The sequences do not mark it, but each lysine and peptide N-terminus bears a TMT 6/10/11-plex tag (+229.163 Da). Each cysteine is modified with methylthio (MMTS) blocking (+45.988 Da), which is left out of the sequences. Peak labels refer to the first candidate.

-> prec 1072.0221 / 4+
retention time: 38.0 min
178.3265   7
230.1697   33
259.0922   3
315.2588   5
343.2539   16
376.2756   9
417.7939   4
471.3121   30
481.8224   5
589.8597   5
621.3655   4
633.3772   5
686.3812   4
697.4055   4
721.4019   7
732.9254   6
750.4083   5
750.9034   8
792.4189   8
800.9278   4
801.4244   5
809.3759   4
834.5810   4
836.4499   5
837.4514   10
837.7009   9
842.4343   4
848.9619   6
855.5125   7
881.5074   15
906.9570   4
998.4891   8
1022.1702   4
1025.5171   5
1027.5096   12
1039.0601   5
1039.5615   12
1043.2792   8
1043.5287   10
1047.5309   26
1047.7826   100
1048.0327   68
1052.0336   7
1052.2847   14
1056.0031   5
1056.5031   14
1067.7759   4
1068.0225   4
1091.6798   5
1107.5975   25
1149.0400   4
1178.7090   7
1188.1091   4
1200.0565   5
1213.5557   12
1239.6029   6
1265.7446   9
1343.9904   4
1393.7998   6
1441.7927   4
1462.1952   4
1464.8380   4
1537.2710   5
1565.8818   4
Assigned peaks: 376.2756 is y1 +K, 834.5810 is y3 +TK, 417.7939 is y3++, 481.8224 is y4++ +Q, 1091.6798 is y5 +E, 1178.7090 is y6 +S, 589.8597 is y6++, 1265.7446 is y7 +S, 633.3772 is y7++, 1393.7998 is y8 +Q, 697.4055 is y8++, 1464.8380 is y9 +A, 732.9254 is y9++, 1565.8818 is y10 +T, 881.5074 is y12++ +PV, 1039.0601 is y15++ +GEE, 343.2539 is b1 +L, 471.3121 is b2 +Q, 855.5125 is b6, 1107.5975 is b8 +HD, 842.4343 is b12++, 906.9570 is b13++ +E, 1188.1091 is y19-H3PO4++, 998.4891 is b16-H3PO4++, 1056.0031 is b17-H3PO4++, 1149.0400 is b19-H3PO4++, 1213.5557 is b20-H3PO4++, 315.2588 is a1, 1047.5309 is precursor-H3PO4++++, 1067.7759 is precursor-NH3++++, 230.1697 is cleaved tag, 1039.5615 is y15++ isotope, 1047.7826 is precursor-H3PO4++++ isotope, 1048.0327 is precursor-H3PO4++++ 2nd isotope, 1068.0225 is precursor-NH3++++ isotope
Rank 1: LQPSTVHDYRQEEGGS[+79.9663]DGEEPVTAQSSEQTKK (very strong)
Mods: phosphorylation on S16 | Formula: C169[13C]12H290N46[15N]3O68P | Theoretical neutral mass: 4284.0792 Da | Share of listed intensity explained: 71% | Cleavages seen: 17 of 31 | Source protein: Dystonin (Dst, Q91ZU6) | Residues: 1955-1986 | Species: Mus musculus | Order not fixed by the main ion series: P3-V6, H7-D8, Y9-E12, G14-D17, G18-E20, P21-V22, T30-K31

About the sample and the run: Taxon: Mus musculus. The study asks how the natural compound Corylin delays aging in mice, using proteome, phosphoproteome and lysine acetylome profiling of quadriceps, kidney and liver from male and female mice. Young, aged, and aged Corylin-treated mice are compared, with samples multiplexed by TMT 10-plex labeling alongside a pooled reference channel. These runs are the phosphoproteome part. The sample: strain: C57BL/6J; material: quadriceps muscle; extract: TiO2 phosphopeptide enrichment (acetyl-lysine flow-through); sex: female; mixed groups: young, aged, aged + Corylin, pooled reference. Digestion was done with trypsin. Spectrometer: Orbitrap Fusion Lumos.